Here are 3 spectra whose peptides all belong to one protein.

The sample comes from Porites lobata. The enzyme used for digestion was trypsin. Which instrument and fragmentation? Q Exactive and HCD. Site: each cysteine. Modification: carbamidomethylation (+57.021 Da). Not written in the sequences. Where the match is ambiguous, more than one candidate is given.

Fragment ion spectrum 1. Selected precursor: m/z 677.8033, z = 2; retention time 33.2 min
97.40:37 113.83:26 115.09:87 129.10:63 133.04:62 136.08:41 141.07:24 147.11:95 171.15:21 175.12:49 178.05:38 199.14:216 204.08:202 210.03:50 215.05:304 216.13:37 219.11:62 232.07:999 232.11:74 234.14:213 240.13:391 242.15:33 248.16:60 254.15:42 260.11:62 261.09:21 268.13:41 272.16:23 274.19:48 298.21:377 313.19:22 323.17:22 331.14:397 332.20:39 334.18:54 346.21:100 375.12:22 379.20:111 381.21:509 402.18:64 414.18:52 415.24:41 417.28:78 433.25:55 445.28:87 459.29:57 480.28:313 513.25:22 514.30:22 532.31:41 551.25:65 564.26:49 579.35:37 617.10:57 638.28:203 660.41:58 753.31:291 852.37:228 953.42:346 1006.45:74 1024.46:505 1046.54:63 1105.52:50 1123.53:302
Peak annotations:
b2 232.07
y10 1024.46
b3 331.14
y9 953.42
y11 1123.53
y7 753.31
y8 852.37
y6 638.28
a2 204.08
y3 379.20
y1 147.11
internal-CV-CO 232.11
y10-H2O 1006.45
y5 551.25
b4 402.18
y1-H2O 129.10
internal-CV 260.11
immonium C(cam) 133.04
y2 248.16
y11-H2O 1105.52
internal-VAT-H2O 254.15
internal-VAT 272.16
internal-DSGD 375.12
Peptide matches:
* ACVATVDSGDMTK | very strong

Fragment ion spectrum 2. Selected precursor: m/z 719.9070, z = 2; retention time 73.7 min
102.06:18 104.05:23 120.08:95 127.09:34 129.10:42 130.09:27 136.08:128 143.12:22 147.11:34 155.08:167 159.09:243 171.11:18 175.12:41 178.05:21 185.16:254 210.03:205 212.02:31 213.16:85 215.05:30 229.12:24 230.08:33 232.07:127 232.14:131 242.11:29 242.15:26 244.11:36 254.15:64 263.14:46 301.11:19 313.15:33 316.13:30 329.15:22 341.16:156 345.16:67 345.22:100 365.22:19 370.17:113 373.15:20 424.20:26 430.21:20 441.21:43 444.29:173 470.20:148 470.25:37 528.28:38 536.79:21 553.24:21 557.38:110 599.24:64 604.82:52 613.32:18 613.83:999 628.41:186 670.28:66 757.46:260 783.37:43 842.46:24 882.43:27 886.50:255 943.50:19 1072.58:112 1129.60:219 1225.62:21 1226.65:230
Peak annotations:
y11++ 613.83
y7 757.46
y8 886.50
a2 185.16
immonium W 159.09
y11 1226.65
y10 1129.60
y6 628.41
y4 444.29
internal-PG 155.08
internal-PGW 341.16
internal-PGWE 470.20
y2 232.14
y9 1072.58
y5 557.38
y3 345.22
b2 213.16
internal-PGWEEA 670.28
internal-VPG 254.15
internal-PGWEE 599.24
y11-H2O++ 604.82
y1 175.12
y9-NH3++ 528.28
internal-GW 244.11
internal-PG-CO 127.09
internal-WE 316.13
b8 882.43
internal-IG-CO 143.12
y9++ 536.79
internal-GWE 373.15
internal-IG 171.11
immonium E 102.06
Peptide matches:
* LVPGWEEAIVIGR | very strong

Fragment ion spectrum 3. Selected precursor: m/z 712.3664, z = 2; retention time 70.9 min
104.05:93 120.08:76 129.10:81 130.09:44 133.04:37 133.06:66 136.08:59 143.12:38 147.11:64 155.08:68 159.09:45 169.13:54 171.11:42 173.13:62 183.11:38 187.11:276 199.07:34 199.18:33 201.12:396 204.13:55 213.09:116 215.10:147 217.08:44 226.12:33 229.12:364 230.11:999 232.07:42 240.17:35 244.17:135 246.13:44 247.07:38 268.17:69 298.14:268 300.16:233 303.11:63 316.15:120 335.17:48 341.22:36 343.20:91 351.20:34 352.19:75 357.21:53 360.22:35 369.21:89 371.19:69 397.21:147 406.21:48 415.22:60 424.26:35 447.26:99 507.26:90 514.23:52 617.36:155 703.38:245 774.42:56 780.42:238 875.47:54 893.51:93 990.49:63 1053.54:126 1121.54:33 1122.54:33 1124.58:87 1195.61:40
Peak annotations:
a2 201.12
b2 229.12
y7 780.42
b3 300.16
y6 617.36
y9 1053.54
y4 447.26
y8 893.51
y3-NH3 343.20
y10 1124.58
y1-H2O 129.10
b4 371.19
y1 147.11
internal-AAC 303.11
immonium Y 136.08
y1-NH3 130.09
y11 1195.61
immonium C(cam) 133.04
y3 360.22
Peptide matches:
* DLAACIYGLSNVK | very strong

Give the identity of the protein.
Isocitrate dehydrogenase [NADP] (PLOB_00009688, A0ABN8QUX5).

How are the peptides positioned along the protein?
LVPGWEEAIVIGR (162-174), ACVATVDSGDMTK (404-416), DLAACIYGLSNVK (417-429).

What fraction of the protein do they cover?
39 of its 454 residues (9%).